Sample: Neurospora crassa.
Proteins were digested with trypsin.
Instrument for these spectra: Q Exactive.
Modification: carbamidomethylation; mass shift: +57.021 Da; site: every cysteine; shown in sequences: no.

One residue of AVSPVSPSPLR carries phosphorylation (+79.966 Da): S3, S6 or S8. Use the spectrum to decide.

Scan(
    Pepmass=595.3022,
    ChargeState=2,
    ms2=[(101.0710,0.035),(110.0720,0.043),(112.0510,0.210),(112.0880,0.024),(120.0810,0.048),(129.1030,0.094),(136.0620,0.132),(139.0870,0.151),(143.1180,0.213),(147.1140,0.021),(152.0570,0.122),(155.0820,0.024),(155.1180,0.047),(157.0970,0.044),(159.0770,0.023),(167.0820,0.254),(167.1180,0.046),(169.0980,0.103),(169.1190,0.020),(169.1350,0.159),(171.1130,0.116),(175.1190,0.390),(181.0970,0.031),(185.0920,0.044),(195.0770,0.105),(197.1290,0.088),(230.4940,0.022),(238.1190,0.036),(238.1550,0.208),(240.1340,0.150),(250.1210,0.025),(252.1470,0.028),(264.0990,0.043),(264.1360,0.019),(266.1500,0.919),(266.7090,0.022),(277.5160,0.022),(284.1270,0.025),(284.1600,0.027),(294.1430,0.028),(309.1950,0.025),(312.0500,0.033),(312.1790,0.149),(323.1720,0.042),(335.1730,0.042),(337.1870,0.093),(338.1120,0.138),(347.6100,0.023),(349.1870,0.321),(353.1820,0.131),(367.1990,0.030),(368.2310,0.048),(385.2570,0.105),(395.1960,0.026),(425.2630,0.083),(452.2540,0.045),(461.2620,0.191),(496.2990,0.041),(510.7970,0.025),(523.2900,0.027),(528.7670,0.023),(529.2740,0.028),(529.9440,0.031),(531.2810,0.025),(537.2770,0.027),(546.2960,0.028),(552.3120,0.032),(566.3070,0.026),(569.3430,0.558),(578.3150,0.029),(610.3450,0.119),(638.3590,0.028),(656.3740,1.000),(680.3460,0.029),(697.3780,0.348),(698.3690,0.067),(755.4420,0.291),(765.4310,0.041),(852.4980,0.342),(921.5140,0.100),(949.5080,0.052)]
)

A fit to y6 at 656.3740, y7 at 755.4420 and y8 at 852.4980 is obtained with S3 and not with S6. S3 accounts for y5 at 569.3430, y6 at 656.3740 and y8 at 852.4980, which S8 cannot do. The modification is assigned to S3: AVS[Phospho]PVSPSPLR.

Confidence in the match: confident
Peak assignments:
112.09,Imm-R-NH3
143.12,a2
157.10,internal SP-CO
167.08,internal SP-H2O
169.14,internal PV-CO
171.11,b2
175.12,y1
185.09,internal SP
197.13,internal PV
240.13,b3-H3PO4
266.15,internal PVS-H2O
284.16,internal PVS
337.19,b4-H3PO4
338.11,b3
368.23,y3-NH3
385.26,y3
461.26,y9-H3PO4++
510.80,y10-H3PO4++
523.29,b6-H3PO4
552.31,y5-NH3
569.34,y5
638.36,y6-H2O
656.37,y6
755.44,y7
852.50,y8
921.51,y9-H3PO4